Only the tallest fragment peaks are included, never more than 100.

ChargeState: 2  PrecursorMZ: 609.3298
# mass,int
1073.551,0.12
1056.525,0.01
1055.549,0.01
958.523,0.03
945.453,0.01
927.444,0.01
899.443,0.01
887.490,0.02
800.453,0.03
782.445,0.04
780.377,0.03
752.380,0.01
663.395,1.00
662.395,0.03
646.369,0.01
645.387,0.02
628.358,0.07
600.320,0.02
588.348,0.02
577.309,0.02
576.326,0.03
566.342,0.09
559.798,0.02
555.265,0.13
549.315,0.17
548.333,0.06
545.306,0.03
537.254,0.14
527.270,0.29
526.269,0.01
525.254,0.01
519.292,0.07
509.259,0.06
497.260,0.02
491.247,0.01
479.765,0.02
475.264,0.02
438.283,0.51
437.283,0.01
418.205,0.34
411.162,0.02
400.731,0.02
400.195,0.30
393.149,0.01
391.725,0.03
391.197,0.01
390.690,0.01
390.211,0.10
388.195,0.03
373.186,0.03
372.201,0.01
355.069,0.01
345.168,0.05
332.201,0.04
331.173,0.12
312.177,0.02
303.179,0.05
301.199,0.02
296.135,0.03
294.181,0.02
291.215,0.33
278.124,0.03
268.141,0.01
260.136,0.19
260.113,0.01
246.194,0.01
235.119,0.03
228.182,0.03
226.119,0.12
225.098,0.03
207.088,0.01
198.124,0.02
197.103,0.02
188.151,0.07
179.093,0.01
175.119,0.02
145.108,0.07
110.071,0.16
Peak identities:
| m/z | ion |
|---|---|
| 291.215 | y1 |
| 438.283 | y2 |
| 566.342 | y3 |
| 663.395 | y4 |
| 332.201 | y4^2 |
| 800.453 | y5 |
| 400.731 | y5^2 |
| 887.490 | y6 |
| 958.523 | y7 |
| 479.765 | y7^2 |
| 260.136 | b1 |
| 331.173 | b2 |
| 418.205 | b3 |
| 555.265 | b4 |
| 780.377 | b6 |
| 390.690 | b6^2 |
| 927.444 | b7 |
| 548.333 | y3-H2O |
| 549.315 | y3-NH3 |
| 645.387 | y4-H2O |
| 646.369 | y4-NH3 |
| 400.195 | b3-H2O |
| 537.254 | b4-H2O |
| 303.179 | a2 |
| 390.211 | a3 |
| 527.270 | a4 |
| 752.380 | a6 |
| 899.443 | a7 |
| 600.320 | precursor-H2O^2 |
| 197.103 | internal-SH-CO |
| 198.124 | internal-PQ-CO |
| 207.088 | internal-SH-H2O |
| 225.098 | internal-SH |
| 226.119 | internal-PQ |
| 235.119 | internal-HP |
| 278.124 | internal-ASH-H2O |
| 296.135 | internal-ASH |
| 373.186 | internal-PQF |
| 110.071 | immonium H |
| 145.108 | whole tag |
Potential peptides:
- (+144.10)-DASHPQFK(+144.10) - high
Monoisotopic mass: 1216.6444 Da; Intensity explained: 82%; Source protein: Isochorismatase domain-containing protein 2A (Isoc2a, P85094); Organism: Mus musculus; Observed mass: 1216.645 Da; Order not shown by the fragments: none

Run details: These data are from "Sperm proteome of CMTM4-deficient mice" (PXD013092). The sample was prepared from Mus musculus. Sample conditions: material: sperm; itraq mix: Cmtm4 knockout and wild type. The proteins had been digested by trypsin. Mass spectrometer: Q Exactive.